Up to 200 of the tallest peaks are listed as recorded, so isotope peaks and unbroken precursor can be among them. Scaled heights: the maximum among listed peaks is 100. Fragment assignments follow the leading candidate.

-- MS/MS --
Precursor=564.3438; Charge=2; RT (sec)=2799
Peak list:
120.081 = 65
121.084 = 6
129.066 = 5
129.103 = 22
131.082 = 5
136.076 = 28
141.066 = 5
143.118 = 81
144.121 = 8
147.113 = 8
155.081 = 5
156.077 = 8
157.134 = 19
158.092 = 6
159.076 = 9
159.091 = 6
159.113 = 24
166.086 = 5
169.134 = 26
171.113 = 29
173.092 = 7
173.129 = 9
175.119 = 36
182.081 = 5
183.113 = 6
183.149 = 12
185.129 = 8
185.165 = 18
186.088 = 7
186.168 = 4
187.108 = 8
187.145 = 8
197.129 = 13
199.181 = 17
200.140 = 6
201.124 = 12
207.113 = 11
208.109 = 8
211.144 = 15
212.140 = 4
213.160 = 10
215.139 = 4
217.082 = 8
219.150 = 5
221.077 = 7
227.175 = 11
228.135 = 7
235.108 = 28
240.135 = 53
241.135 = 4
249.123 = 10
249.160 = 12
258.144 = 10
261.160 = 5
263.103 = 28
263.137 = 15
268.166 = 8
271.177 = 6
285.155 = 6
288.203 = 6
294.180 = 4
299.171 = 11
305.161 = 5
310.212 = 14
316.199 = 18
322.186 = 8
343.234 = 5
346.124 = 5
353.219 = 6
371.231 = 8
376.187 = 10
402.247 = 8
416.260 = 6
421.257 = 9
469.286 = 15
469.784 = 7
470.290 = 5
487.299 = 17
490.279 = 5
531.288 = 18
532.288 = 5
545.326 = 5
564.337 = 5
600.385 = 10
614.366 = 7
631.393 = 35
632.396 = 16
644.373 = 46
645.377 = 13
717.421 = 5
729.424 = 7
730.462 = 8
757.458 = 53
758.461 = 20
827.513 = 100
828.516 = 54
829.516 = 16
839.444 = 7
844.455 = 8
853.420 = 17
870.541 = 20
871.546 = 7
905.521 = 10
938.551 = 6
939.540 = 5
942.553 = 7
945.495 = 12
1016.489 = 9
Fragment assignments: 131.082 is a2 | 141.066 is b2-H2O | 158.092 is y1-NH3 | 159.076 is b2 | 175.119 is y1 | 240.135 is b3-H2O | 241.135 is b3-H2O isotope | 258.144 is b3 | 271.177 is y2-NH3 | 288.203 is y2 | 343.234 is a4 | 353.219 is b4-H2O | 371.231 is b4 | 402.247 is y3 | 531.288 is y4 | 532.288 is y4 isotope | 644.373 is y5 | 645.377 is y5 isotope | 757.458 is y6 | 758.461 is y6 isotope | 870.541 is y7 | 871.546 is y7 isotope
Peptide candidates:
- GTVILLENLR (0.99)
Elemental formula: C50H90N14O15 | Monoisotopic mass: 1126.6710 Da | Precursor mass error: +1.8 ppm | Bond coverage: 8 of 9 | Protein: Phosphoglycerate kinase 1 (Pgk1, P09411) | Position in protein: 114-123 | Organism: Mus musculus | Measured neutral mass: 1126.673 Da | Termini: one end was not made by the enzyme | Order not fixed by the main ion series: G1-T2

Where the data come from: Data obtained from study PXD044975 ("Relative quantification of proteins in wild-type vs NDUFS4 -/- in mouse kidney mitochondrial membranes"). The biological source of the sample is Mus musculus. Recorded for this sample: material: kidney mitochondrial membranes; genotype: Ndufs4 knockout (-/-); health: Leigh syndrome model; time: age 4-5 weeks. Digestion enzyme: trypsin. The mass spectrometer used was Q Exactive HF, with HCD as the fragmentation method.